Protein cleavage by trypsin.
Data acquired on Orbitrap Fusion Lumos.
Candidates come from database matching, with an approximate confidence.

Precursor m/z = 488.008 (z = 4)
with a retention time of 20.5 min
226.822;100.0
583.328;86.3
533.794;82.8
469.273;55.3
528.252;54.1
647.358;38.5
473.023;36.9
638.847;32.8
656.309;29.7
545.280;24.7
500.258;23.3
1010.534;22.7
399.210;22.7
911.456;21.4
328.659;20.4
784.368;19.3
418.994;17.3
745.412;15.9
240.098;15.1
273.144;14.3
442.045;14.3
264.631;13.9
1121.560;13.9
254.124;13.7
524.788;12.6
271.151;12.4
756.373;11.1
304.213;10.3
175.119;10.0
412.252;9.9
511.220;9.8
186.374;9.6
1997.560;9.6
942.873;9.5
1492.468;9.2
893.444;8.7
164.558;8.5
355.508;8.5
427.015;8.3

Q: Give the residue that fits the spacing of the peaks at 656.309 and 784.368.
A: It works out to 128.059, which fits glutamine (Q) (residue mass 128.059).

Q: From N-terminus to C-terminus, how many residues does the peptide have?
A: 13 residues.

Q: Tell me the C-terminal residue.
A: R, that is, arginine.

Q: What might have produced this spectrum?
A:
#1 NRQEQQVENSEK[TMTpro]R [0.99]

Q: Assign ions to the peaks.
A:
583.33	y7^2+
533.79	y6^2+
469.27	y5^2+
528.25	b4
647.36	y8^2+
638.85	y8-NH3^2+
656.31	b5
500.26	a4
399.21	b3
328.66	b5^2+
784.37	b6
264.63	b4^2+
254.12	b2-NH3
524.79	y6-H2O^2+
271.15	b2
756.37	a6
304.21	y2^2+
175.12	y1
412.25	y4^2+
511.22	b4-NH3

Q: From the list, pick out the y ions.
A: y1, y2, y4, y5, y6, y7 and y8.

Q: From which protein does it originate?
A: Uncharacterized protein (Bd2726, Q6MJP4), residues 560 to 572.

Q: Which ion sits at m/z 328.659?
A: m/z 328.659 corresponds to b5^2+, i.e. the first 5 residues (NRQEQ), charge 2+.

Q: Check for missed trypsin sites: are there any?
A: Uncut after R2 and K12; total 2.